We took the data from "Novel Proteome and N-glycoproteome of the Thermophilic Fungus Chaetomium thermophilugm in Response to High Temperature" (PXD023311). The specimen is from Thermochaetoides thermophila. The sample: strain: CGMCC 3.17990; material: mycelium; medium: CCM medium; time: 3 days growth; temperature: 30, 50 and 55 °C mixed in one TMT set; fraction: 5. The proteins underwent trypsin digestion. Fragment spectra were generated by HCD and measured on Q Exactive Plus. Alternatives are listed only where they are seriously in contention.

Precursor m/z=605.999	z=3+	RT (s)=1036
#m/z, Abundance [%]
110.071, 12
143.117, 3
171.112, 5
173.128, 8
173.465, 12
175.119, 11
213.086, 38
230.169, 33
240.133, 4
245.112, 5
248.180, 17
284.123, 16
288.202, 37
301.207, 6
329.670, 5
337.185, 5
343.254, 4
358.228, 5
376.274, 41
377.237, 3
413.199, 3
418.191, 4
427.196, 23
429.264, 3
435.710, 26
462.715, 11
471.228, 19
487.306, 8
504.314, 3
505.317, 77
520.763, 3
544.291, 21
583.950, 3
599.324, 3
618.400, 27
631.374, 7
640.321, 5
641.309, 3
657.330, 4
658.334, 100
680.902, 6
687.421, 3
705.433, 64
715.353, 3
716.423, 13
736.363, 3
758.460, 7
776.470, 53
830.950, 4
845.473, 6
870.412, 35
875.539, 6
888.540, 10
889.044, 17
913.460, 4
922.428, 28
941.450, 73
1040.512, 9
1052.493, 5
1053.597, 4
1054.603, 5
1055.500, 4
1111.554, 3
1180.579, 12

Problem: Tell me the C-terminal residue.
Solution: K, that is, lysine.

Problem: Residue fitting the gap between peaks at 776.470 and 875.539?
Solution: The peaks are 99.069 apart, matching valine (V) with residue mass 99.068.

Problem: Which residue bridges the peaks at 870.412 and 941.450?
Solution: Peak-to-peak difference 71.038; matches alanine (A), residue mass 71.037.

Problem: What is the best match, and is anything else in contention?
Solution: (+229.16)-QADNPDAVASIEK(+229.16), 99%

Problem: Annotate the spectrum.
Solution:
  376.27 y1
  505.32 y2
  618.40 y3
  705.43 y4
  776.47 y5
  875.54 y6
  358.23 b1
  429.26 b2
  544.29 b3
  658.33 b4
  870.41 b6
  941.45 b7
  1040.51 b8
  1111.55 b9
  487.31 y2-H2O
  687.42 y4-H2O
  758.46 y5-H2O
  640.32 b4-H2O
  641.31 b4-NH3
  1180.58 b10-H2O
  913.46 a7
  143.12 int. AV-CO
  171.11 int. AV
  213.09 int. PD
  284.12 int. PDA
  230.17 cleaved tag

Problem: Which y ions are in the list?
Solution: y1, y2, y3, y4, y5 and y6.

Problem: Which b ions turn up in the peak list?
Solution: b1, b2, b3, b4, b6, b7, b8 and b9.

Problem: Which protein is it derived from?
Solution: COP9 signalosome complex subunit 2 (CTHT_0001200, G0RZ03, Chaetomium thermophilum), residues 121 to 133.